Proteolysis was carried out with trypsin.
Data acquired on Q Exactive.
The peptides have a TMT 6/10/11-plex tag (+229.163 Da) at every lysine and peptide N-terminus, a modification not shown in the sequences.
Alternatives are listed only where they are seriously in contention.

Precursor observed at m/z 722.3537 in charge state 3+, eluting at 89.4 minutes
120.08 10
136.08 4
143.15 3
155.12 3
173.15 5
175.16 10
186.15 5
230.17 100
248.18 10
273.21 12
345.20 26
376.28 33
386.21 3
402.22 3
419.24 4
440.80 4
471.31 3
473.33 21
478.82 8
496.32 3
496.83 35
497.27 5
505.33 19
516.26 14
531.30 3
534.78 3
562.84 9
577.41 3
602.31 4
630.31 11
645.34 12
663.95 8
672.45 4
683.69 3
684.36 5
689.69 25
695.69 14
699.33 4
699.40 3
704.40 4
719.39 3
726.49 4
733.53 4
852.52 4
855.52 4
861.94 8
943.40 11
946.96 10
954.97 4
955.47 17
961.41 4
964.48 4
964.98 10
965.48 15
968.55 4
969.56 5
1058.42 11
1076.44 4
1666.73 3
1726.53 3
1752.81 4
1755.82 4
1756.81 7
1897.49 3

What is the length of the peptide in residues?
The peptide has 12 residues.

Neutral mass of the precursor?
2164.039 Da, calculated as (m/z − 1.00728) × 3.

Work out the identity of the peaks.
376.28 is y1, 733.53 is y2, 440.80 is y3(2+), 505.33 is y4(2+), 562.84 is y5(2+), 345.20 is b1, 402.22 is b2, 516.26 is b3, 630.31 is b4, 496.32 is y4-H2O(2+), 719.39 is y8-H3PO4(2+), 861.94 is y11-H3PO4(2+), 699.33 is b5-H3PO4, 943.40 is b7-H3PO4, 1058.42 is b8-H3PO4, 602.31 is a4, 689.69 is parent-H3PO4(3+), 120.08 is F immonium, 230.17 is intact tag

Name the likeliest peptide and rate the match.
DGNNS(+79.97)EDDEFKK 99%

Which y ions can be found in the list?
y1, y2, y3, y4 and y5.

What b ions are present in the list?
b1, b2, b3 and b4.

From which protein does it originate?
Uncharacterized protein (AXX17_At3g31880, A0A178VBF3), residues 175 to 186 (other genes whose proteins hold it: 4).

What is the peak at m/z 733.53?
m/z 733.53 is labelled y2, which refers to the last 2 residues (KK), charge 1+.